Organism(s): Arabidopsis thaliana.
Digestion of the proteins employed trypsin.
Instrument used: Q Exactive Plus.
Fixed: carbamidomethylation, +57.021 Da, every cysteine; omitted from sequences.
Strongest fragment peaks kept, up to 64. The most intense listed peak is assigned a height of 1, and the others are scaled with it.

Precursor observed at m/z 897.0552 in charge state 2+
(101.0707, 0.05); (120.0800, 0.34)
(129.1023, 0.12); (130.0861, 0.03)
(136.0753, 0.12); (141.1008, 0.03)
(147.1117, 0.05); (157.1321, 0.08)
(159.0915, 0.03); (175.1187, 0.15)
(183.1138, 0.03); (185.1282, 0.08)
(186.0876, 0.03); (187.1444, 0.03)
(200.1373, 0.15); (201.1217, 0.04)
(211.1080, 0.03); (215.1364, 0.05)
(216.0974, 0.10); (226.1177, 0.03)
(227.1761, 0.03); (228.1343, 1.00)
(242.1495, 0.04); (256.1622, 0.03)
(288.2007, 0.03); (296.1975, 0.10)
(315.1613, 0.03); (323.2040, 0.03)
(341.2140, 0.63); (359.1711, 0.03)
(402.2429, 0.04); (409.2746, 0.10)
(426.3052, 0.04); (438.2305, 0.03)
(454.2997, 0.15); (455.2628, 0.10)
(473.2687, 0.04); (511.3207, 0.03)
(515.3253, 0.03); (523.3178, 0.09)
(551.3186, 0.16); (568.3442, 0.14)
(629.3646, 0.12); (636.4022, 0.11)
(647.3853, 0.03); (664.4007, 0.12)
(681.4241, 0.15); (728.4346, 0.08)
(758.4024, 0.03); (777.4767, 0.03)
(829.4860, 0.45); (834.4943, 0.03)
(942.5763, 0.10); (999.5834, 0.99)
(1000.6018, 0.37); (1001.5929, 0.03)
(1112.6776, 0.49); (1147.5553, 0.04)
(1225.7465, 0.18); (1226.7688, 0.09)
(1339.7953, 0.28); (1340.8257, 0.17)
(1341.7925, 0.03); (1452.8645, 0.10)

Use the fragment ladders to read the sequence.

With m/z 897.0552 and charge 2+, the precursor has a neutral mass of 1792.096 Da.

y series from the C-terminal end, starting value H2O + H+ (19.018):
y1 175.1187: +156.1009 = R
y2 288.2007: +113.0820 = L/I
y3 402.2429: +114.0422 = N
y4 515.3253: +113.0824 = L/I
y5 629.3646: +114.0393 = N
y6 728.4346: +99.0700 = V
y7 829.4860: +101.0514 = T
y8 942.5763: +113.0903 = L/I
y9 999.5834: +57.0071 = G
y10 1112.6776: +113.0942 = L/I
y11 1225.7465: +113.0689 = L/I
y12 1339.7953: +114.0488 = N
y13 1452.8645: +113.0692 = L/I
From the last y ion to the whole peptide (MH+): 340.24 = an unassigned stretch

We read the b series from the N-terminus, starting from a proton (1.007):
b2 228.1343: +227.1270 = a gap that fits A + R, or L/I + N, or Q + V (order open)
b3 341.2140: +113.0797 = L/I
b4 454.2997: +113.0857 = L/I
b5 568.3442: +114.0445 = N
b6 681.4241: +113.0799 = L/I

Together the steps give [227.1270]LLNLLGLTVNLNLR, with each open stretch written as its mass. I and L are not distinguished.

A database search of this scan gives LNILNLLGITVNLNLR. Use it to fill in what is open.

227.1270 Da is LN, whose residues add up to 227.127.
The peptide's calculated mass is 1792.093 Da.

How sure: very high, 99%
Interpreted peaks: 175.1187 y1 | 288.2007 y2 | 402.2429 y3 | 515.3253 y4 | 629.3646 y5 | 728.4346 y6 | 829.4860 y7 | 942.5763 y8 | 999.5834 y9 | 1112.6776 y10 | 1225.7465 y11 | 1339.7953 y12 | 1452.8645 y13 | 228.1343 b2 | 341.2140 b3 | 454.2997 b4 | 568.3442 b5 | 681.4241 b6 | 211.1080 b2-NH3 | 323.2040 b3-H2O | 551.3186 b5-NH3 | 664.4007 b6-NH3 | 777.4767 b7-NH3 | 834.4943 b8-NH3 | 200.1373 a2 | 426.3052 a4 | 187.1444 int. IT-CO | 201.1217 int. TV | 215.1364 int. IT | 315.1613 int. TVN